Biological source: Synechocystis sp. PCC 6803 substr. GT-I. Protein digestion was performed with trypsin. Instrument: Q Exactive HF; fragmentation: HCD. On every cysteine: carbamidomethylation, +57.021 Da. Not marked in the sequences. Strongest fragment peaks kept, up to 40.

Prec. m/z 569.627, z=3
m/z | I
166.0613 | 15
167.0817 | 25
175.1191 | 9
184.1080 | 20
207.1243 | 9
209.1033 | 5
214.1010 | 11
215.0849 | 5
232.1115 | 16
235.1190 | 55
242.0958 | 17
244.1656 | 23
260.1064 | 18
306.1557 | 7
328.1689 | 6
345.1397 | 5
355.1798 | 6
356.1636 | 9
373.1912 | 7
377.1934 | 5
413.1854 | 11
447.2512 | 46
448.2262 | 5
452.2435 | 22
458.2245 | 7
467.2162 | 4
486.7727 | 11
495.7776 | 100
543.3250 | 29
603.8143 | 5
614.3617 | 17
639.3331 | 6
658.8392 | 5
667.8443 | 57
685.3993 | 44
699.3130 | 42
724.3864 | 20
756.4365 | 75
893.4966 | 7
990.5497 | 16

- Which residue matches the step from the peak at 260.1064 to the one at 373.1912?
  A difference of 113.0848 is observed; it matches leucine or isoleucine (L/I), residue mass 113.0841.

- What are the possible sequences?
  1. QMIGATDPHAAAPGTIR, near certain

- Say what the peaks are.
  [(175.1191, "y1"), (207.1243, "PH-CO internal"), (209.1033, "HA internal"), (232.1115, "a2"), (235.1190, "PH internal"), (242.0958, "b2-H2O"), (260.1064, "b2"), (306.1557, "PHA internal"), (345.1397, "GATD internal"), (355.1798, "b3-H2O"), (356.1636, "b3-NH3"), (373.1912, "b3"), (377.1934, "PHAA internal"), (413.1854, "b4-NH3"), (447.2512, "y9++"), (467.2162, "b9-H2O++"), (486.7727, "y10-H2O++"), (495.7776, "y10++"), (543.3250, "y5"), (603.8143, "y12++"), (614.3617, "y6"), (639.3331, "y13++"), (658.8392, "y14-H2O++"), (667.8443, "y14++"), (685.3993, "y7"), (699.3130, "b7-H2O"), (724.3864, "y15++"), (756.4365, "y8"), (893.4966, "y9"), (990.5497, "y10")]

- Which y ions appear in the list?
  y1, y5, y6, y7, y8, y9, y10, y12, y13, y14 and y15.

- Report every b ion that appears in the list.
  b2 and b3.

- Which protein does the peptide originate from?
  Nucleoside diphosphate kinase (ndk, P74494), residues 86 to 102.

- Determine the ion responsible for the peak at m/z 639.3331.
  The signal at m/z 639.3331 corresponds to y13++, namely the last 13 residues (ATDPHAAAPGTIR), charge 2+.